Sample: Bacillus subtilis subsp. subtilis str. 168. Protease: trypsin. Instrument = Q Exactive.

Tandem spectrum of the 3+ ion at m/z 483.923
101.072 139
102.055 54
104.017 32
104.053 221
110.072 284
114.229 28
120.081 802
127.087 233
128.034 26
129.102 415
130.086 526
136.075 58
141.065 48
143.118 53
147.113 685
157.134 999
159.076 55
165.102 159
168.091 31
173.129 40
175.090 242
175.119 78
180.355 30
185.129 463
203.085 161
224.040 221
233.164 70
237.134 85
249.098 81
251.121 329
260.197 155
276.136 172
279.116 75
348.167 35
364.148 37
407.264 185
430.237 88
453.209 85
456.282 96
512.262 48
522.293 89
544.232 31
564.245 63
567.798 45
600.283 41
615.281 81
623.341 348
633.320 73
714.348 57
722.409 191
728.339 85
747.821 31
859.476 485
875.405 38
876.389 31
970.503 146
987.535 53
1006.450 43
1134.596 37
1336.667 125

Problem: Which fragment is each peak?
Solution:
  147.11 y1
  260.20 y2
  407.26 y3
  522.29 y4
  623.34 y5
  722.41 y6
  859.48 y7
  430.24 y7^2
  987.54 y8
  1134.60 y9
  567.80 y9^2
  633.32 y10^2
  1336.67 y11
  185.13 b2
  129.10 y1-H2O
  130.09 y1-NH3
  970.50 y8-NH3
  157.13 a2
  175.09 internal AM-CO
  203.09 internal AM
  237.13 internal HV
  251.12 internal MF-CO
  276.14 internal FQ
  279.12 internal MF
  364.15 internal TDF
  453.21 internal HVTD
  512.26 internal FQHV
  544.23 internal MFQH
  101.07 immonium Q
  104.05 immonium M
  110.07 immonium H
  120.08 immonium F

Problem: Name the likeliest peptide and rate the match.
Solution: LAMFQHVTDFLK (confidence 0.99)

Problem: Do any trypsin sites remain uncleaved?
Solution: No.

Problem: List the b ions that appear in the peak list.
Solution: b2.

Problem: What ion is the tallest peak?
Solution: You are looking at a2 at m/z 157.134, which corresponds to the first 2 residues (LA), charge 1+, minus CO.